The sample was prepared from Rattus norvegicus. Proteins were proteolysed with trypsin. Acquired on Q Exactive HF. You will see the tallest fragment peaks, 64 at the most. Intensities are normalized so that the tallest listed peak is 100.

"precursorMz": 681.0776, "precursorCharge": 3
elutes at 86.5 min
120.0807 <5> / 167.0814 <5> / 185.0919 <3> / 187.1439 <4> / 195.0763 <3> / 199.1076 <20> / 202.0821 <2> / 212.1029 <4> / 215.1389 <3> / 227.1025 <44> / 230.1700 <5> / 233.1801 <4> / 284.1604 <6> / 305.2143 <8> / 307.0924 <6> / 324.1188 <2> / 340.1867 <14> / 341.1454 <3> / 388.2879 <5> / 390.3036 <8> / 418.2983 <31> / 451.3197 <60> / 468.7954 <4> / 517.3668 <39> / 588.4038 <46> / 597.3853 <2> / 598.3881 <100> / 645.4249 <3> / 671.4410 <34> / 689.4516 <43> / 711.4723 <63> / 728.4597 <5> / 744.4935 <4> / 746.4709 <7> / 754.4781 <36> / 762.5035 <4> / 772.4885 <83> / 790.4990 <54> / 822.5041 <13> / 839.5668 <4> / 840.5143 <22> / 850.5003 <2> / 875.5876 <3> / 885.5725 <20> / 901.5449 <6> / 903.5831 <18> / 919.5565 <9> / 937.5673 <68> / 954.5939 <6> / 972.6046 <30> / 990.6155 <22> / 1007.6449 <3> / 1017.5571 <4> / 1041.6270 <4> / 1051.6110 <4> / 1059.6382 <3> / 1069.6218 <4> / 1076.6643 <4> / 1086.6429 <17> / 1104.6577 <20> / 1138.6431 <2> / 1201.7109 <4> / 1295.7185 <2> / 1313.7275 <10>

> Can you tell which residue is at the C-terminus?
Lysine, i.e. K.

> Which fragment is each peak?
y1 +K[TMTpro] = 451.3197, y2 +F = 598.3881, y3 +L = 711.4723, y4 +E = 840.5143, y5 +P = 937.5673, y6 +N = 1051.6110, y7 +S = 1138.6431, b1 +[TMTpro]-I = 418.2983, b2 +V = 517.3668, b3 +A = 588.4038, b4 +T = 689.4516, b5 +T = 790.4990, b6 +L = 903.5831, b7 +S = 990.6155, b8 +N = 1104.6577, b9 +P = 1201.7109, y4-H2O = 822.5041, y5-H2O = 919.5565, b4-H2O = 671.4410, b5-H2O = 772.4885, b6-H2O = 885.5725, b7-H2O = 972.6046, b8-H2O = 1086.6429, b10-NH3 = 1313.7275, a1 = 390.3036, a5 = 762.5035, a6 = 875.5876, a8 = 1076.6643, internal TL-CO = 187.1439, internal PE-CO = 199.1076, internal SN = 202.0821, internal NP = 212.1029, internal TL = 215.1389, internal PE = 227.1025, internal PEL = 340.1867, internal NPE = 341.1454, imm. F = 120.0807, intact tag = 305.2143

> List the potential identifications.
[TMTpro]-IVATTLSNPELFK[TMTpro], probability 99%

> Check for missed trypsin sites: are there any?
No, none.

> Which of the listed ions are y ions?
y1, y2, y3, y4, y5, y6 and y7.

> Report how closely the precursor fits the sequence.
From the calculated m/z, 681.0778, an error of -0.3 ppm follows.